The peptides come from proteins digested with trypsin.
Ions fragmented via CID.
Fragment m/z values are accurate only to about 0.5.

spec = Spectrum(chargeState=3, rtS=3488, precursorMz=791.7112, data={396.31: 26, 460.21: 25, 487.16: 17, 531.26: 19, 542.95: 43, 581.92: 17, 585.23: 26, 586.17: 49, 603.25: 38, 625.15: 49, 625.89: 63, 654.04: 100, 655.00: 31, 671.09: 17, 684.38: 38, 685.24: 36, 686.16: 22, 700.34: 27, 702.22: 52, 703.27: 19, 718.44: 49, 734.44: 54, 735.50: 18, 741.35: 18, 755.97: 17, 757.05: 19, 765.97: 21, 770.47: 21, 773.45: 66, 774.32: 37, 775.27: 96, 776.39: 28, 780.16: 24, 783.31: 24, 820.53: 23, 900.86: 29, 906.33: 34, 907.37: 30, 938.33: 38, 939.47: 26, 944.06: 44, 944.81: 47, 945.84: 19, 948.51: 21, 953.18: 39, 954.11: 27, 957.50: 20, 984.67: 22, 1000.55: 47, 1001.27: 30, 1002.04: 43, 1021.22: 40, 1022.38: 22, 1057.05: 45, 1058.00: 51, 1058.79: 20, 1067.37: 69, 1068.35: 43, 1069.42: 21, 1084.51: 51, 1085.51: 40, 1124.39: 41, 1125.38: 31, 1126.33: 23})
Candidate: YRVENLYEGPMDDPYATAIR 0.90
Molecular formula: C105H157N27O34S | Calculated mass: 2372.1107 Da | Error: +0.5 ppm | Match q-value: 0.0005
Annotated peaks:
396.31  y7++
460.21  y4
531.26  y5
625.15  y11++
654.04  y12++
718.44  y13++
734.44  b12++
775.27  b6
776.39  b6 13C
906.33  y8
938.33  b7
939.47  b7 13C
948.51  b16-H2O++
957.50  b16++
1021.22  y9
1022.38  y9 13C
1067.37  b8
1068.35  b8 13C
1124.39  b9
1125.38  b9 13C